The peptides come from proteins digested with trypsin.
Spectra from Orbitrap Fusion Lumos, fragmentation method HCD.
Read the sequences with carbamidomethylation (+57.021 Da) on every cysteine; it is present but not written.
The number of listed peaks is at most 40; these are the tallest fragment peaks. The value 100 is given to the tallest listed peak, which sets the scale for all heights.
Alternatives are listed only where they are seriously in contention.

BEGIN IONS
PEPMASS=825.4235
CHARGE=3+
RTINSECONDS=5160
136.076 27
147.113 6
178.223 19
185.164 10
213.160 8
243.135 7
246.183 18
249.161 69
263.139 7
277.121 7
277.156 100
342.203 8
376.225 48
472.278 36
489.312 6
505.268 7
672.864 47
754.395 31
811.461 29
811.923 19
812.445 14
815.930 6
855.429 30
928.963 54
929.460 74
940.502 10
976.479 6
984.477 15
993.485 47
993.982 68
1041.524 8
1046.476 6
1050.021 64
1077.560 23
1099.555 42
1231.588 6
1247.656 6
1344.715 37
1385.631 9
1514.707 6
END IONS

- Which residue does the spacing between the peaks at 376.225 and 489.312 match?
  Gap of 113.087 observed, consistent with residue mass 113.084 for leucine or isoleucine (L/I).

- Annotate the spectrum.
  136.076 [Y immonium], 147.113 [y1+], 185.164 [VL-CO internal], 213.160 [VL internal], 243.135 [LE internal], 246.183 [y2+], 249.161 [a2+], 263.139 [YV internal], 277.121 [EF internal], 277.156 [b2+], 342.203 [VLE internal], 376.225 [b3+], 472.278 [y4+], 489.312 [b4+], 505.268 [YVLE internal], 672.864 [y12++], 754.395 [y13++], 811.461 [y7+], 855.429 [y15++], 928.963 [y16++], 929.460 [y16++ isotope], 940.502 [y8+], 984.477 [y17-H2O++], 993.485 [y17++], 993.982 [y17++ isotope], 1041.524 [b18-H2O++], 1050.021 [y18++], 1077.560 [y9+], 1099.555 [y19++], 1247.656 [y11+], 1344.715 [y12+]

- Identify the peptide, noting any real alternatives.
  LYVLEFSDYPGIHEPLEPEVK - 0.99